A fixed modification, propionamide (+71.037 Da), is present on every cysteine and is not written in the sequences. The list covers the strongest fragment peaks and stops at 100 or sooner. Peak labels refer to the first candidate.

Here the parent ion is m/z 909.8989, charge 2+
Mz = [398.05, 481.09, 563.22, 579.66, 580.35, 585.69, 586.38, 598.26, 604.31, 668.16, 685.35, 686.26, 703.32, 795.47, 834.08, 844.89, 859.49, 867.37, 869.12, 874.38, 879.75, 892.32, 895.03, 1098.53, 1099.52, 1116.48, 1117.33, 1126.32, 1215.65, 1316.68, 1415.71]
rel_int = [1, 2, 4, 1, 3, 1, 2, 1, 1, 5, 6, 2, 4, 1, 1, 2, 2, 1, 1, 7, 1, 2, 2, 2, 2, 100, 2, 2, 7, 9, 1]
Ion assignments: 1116.48 [y10], 1215.65 [y11 +V], 1316.68 [y12 +T], 604.31 [b5], 703.32 [b6 +V], 1098.53 [y10-H2O], 685.35 [b6-H2O], 1117.33 [y10+i]
Suggested sequence: DNCVTVPNSGQEDVDR
Estimated probability: 0.90
Lower-ranked matches: none in contention
Mods: only the fixed ones | Formula: C71H115N23O31S | Calculated monoisotopic mass: 1817.7850 Da | Precursor mass error: -1.0 ppm | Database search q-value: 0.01 | Protein match: Cartilage oligomeric matrix protein (COMP, P49747) | Location: 290-305 | Organism: Homo sapiens | Residues the ladder does not order: D1-V4, P7-R16

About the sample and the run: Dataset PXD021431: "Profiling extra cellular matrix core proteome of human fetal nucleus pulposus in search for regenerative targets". The biological material was derived from Homo sapiens. Recorded for this sample: material: nucleus pulposus tissue; extract: total protein (RIPA and 2% SDS), SDS-PAGE pre-fractionated. Protease used: trypsin. The measurements used LTQ Orbitrap Velos as the mass spectrometer and CID for fragmentation. Expect fragment mass errors of up to 0.5 m/z.